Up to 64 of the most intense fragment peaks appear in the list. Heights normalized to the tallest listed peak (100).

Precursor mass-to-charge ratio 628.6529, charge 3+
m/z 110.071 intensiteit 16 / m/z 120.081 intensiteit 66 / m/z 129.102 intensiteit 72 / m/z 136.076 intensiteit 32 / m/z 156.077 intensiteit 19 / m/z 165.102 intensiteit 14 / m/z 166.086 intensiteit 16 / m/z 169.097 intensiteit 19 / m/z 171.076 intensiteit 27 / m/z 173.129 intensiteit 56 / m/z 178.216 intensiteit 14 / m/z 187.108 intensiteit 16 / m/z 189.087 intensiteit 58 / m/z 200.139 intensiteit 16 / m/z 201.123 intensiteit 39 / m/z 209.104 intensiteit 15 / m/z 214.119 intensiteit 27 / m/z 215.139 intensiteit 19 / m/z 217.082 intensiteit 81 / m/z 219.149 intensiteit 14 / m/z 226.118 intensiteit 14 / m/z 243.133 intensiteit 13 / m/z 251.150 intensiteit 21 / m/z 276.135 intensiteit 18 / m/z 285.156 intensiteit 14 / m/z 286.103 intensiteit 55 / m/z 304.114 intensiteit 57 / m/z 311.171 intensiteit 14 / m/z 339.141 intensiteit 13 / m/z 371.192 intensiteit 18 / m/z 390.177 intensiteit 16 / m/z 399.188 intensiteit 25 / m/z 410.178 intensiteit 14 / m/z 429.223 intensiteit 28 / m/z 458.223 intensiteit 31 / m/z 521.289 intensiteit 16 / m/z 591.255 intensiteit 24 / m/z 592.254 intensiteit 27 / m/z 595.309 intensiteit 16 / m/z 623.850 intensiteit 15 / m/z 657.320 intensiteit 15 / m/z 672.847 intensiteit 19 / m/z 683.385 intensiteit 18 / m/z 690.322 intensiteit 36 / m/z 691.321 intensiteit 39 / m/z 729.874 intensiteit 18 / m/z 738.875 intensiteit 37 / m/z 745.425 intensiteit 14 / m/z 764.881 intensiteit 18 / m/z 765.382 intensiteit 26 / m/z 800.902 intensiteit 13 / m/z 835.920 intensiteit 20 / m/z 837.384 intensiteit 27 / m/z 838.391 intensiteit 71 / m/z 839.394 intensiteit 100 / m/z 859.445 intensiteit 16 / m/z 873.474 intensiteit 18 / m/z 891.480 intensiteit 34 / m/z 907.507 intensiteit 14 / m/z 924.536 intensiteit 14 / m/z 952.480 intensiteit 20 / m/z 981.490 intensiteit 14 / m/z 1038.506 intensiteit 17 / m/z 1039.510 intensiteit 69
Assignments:
m/z 891.480: y8
m/z 764.881: y13++
m/z 835.920: y15++ +AA
m/z 214.119: b2 +VN
m/z 285.156: b3 +A
m/z 129.102: y1-H2O
m/z 873.474: y8-H2O
m/z 120.081: imm. F
m/z 765.382: y13++ isotope
Likeliest peptide: VNAAFEM[Oxidation]TLTEGSKLEK (0.90)
Modified residues: oxidation on M7; Monoisotopic mass: 1882.9346 Da; Cleavages seen: 4 of 16; Protein: Enoyl-CoA hydratase, mitochondrial (ECHS1, P30084); Protein's organism: Homo sapiens; Precursor neutral mass: 1882.937 Da
Further peaks fit a co-eluting peptide: SESLFVSNHAY/2 at m/z 627.29, with b2 217.082, b3 304.114, y3 390.177, y5 591.255, y6 690.322

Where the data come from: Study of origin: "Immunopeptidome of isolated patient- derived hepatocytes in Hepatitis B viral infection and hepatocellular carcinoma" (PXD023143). Taxonomy: Homo sapiens. The study maps HLA class I peptides presented by primary hepatocytes isolated from liver tissue of patients with HBV infection and/or hepatocellular carcinoma, to find HBV-derived and tumour-associated antigen peptides for immunotherapy. Hepatocytes from tumour-free and tumour tissues were isolated without perfusion, HLA-I complexes were immunoprecipitated, and the eluted peptides were identified by LC-MS/MS. Note that the peptides were measured with no protease digestion. The fragmentation method was HCD, and the measurements were made on Orbitrap Fusion Lumos.